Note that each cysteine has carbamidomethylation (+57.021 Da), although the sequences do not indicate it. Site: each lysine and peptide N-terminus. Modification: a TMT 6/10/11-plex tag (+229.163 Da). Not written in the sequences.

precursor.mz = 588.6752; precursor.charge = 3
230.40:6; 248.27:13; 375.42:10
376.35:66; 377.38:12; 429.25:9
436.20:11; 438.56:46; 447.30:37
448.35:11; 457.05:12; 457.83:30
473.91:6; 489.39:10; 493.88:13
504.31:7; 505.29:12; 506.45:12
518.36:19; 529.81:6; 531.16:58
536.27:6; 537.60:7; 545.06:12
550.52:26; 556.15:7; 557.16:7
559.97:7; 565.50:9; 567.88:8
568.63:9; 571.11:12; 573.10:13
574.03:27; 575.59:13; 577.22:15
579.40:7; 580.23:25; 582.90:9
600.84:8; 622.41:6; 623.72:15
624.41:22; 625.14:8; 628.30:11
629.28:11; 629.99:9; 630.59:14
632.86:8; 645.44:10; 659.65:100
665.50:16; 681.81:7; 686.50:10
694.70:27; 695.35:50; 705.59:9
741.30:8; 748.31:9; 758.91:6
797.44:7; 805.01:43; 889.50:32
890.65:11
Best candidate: ETAWTAPIFAAK (99%)
PTMs: only the fixed ones | Elemental formula: C78[13C]8H132N16[15N]2O21 | Precursor error: +0.8 ppm | Backbone bonds with an ion: 7 of 11 | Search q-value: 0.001 | From protein: Phospholipase D3 (PAPYR_9771, A0ABQ8U7I6) | Protein positions: 748-759 | Species: Paratrimastix pyriformis | Peptide ends: one end was not made by the enzyme
Ion assignments: 376.35 is y1; 377.38 is y1 M+1; 438.56 is y6++; 447.30 is y2; 448.35 is y2 M+1; 473.91 is y7++; 493.88 is b7++; 518.36 is y3; 550.52 is b8++; 582.90 is p-H2O+++; 659.65 is b10++; 665.50 is y4; 695.35 is b11++; 889.50 is b6; 890.65 is b6 M+1

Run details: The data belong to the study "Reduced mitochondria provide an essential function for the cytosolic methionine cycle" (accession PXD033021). The analysed material came from Paratrimastix pyriformis. Sample details: material: cells; tmt channels: differential centrifugation subcellular fractions (LOPIT). The sample was digested using trypsin. Measured on Orbitrap Fusion (CID). Expect fragment mass errors of up to 0.5 m/z.